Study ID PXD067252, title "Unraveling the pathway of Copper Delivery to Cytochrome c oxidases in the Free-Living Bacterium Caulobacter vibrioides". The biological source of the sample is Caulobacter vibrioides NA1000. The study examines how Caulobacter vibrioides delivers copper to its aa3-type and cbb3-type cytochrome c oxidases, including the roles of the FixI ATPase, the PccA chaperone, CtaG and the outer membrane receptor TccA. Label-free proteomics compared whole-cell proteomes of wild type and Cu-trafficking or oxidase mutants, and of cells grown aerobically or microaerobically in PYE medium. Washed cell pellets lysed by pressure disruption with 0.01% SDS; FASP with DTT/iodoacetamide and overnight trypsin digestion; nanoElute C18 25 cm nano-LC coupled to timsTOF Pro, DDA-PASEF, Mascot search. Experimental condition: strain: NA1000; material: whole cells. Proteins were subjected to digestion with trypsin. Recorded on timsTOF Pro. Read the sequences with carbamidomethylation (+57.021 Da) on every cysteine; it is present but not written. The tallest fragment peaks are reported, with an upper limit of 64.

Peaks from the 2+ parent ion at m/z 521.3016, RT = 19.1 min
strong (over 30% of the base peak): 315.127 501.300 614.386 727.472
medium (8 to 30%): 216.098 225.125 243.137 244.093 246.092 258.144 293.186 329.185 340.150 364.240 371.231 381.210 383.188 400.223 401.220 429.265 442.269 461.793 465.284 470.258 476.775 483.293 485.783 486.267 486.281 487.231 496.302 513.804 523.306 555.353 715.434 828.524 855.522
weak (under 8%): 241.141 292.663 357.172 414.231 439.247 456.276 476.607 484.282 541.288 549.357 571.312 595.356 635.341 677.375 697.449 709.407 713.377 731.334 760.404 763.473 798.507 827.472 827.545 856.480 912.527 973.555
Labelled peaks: 216.10 (a3), 244.09 (b3), 258.14 (int. EK), 315.13 (b4), 364.24 (y6(2+)), 371.23 (int. IEK), 439.25 (b9-H2O(2+)), 476.78 (y9-H2O(2+)), 483.29 (y4-H2O), 484.28 (y4-NH3), 485.78 (y9(2+)), 486.28 (y9(2+) 13C), 501.30 (y4), 541.29 (b6), 614.39 (y5), 727.47 (y6), 798.51 (y7), 855.52 (y8)
Peptide: AN(+0.98)GALIEKPK, probability 99%
PTMs: deamidation on N2 | Mass error: +2.0 ppm | Intensity explained: 55% | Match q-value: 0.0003 | From protein: Potassium channel protein (CCNA_01688, A0A0H3CA15) | Organism: Caulobacter vibrioides | Order not shown by the fragments: E7-K10